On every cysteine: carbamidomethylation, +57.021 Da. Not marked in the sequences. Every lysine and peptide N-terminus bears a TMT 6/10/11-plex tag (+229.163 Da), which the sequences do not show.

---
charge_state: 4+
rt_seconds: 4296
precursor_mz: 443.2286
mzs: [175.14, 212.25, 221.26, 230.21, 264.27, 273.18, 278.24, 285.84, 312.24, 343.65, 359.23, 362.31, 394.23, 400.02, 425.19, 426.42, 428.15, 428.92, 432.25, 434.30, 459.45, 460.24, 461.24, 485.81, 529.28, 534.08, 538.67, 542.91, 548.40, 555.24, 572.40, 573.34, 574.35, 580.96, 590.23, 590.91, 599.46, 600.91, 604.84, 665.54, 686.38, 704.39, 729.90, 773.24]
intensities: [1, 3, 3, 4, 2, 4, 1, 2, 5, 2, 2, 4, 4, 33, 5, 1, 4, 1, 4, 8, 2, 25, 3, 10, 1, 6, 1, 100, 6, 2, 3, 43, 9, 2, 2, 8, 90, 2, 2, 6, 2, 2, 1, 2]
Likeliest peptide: ETILNDREEEHR
Confidence: 0.99
Other contenders: -
Modifications: only the fixed ones
Formula: C70[13C]4H121N22[15N]O27
Theoretical neutral mass: 1768.8907 Da
Mass error: -3.0 ppm
Intensity explained: 81%
Backbone bonds with an ion: 8 of 11
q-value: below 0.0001
Observed mass: 1768.885 Da
Explained peaks: 221.26 y3^2, 312.24 y2, 359.23 b1, 400.02 y9^3, 428.15 y6^2, 432.25 a2, 460.24 b2, 461.24 b2 M+1, 485.81 y7^2, 542.91 y8^2, 555.24 b3-H2O, 573.34 b3, 574.35 b3 M+1, 599.46 y9^2, 665.54 b9^2, 686.38 b4

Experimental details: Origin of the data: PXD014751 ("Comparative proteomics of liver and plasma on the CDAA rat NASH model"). In terms of species, the sample is from Rattus norvegicus. Sample conditions: strain: Han Wistar (RjHan:WI); time: 12 weeks on diet; diet: CDAA and CSAA animals mixed in one TMT plex. The digest was prepared with trypsin. Instrument: Orbitrap Fusion Lumos, CID. The fragment scans are low resolution (about ±0.5 m/z).